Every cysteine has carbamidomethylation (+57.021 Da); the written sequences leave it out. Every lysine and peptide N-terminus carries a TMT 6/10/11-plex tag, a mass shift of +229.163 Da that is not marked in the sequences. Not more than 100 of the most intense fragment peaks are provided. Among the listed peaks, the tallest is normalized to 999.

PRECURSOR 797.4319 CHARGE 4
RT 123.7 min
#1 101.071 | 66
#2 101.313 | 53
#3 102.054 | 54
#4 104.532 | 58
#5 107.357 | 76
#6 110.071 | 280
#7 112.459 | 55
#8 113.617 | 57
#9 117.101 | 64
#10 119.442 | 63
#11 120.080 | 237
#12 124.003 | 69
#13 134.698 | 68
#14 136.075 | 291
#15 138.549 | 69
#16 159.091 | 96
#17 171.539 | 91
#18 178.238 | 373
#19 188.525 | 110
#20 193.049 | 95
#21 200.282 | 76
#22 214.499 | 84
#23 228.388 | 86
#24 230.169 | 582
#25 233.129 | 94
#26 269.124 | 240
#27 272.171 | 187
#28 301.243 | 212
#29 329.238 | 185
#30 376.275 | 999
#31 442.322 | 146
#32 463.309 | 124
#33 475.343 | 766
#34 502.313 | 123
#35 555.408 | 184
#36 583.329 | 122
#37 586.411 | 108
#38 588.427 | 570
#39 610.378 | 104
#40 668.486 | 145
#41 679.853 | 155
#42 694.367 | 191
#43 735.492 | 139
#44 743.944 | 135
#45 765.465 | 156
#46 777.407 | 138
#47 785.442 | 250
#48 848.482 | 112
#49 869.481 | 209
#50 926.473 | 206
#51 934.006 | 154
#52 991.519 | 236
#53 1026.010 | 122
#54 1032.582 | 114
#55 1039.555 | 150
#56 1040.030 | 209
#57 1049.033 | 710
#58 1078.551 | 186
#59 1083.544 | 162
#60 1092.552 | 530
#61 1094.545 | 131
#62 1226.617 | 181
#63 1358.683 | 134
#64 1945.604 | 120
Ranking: {"VSATENSLAIRPTPAEDDSPGNFLVK": "90%"}
Backbone bonds with an ion: 11 of 25; Protein: LIM zinc-binding domain-containing protein (LIMA1, A0ABI8AC03); Position in protein: 325-350; Taxon: Felis catus
Peaks accounted for:
  376.28 y1
  475.34 y2
  588.43 y3
  735.49 y4
  502.31 y7(2+)
  329.24 b1
  785.44 b13(2+)
  869.48 b15(2+)
  934.01 b16(2+)
  991.52 b17(2+)
  1049.03 b18(2+)
  1092.55 b19(2+)
  1226.62 b22(2+)
  1040.03 b18-H2O(2+)
  1083.54 b19-H2O(2+)
  301.24 a1
  269.12 PGN internal
  102.05 E immonium
  120.08 F immonium
  230.17 intact tag
Probable co-eluting peptide: VLLLSQDYGK [z=2] - b2 442.32, b3 555.41, b4 668.49, y6 926.47, y7 1039.56

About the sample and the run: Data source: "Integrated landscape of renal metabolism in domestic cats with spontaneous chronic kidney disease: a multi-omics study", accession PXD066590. The origin of the sample is Felis catus. Recorded for this sample: material: kidney cortex. Proteolysis: trypsin. MS used: Orbitrap Fusion Lumos.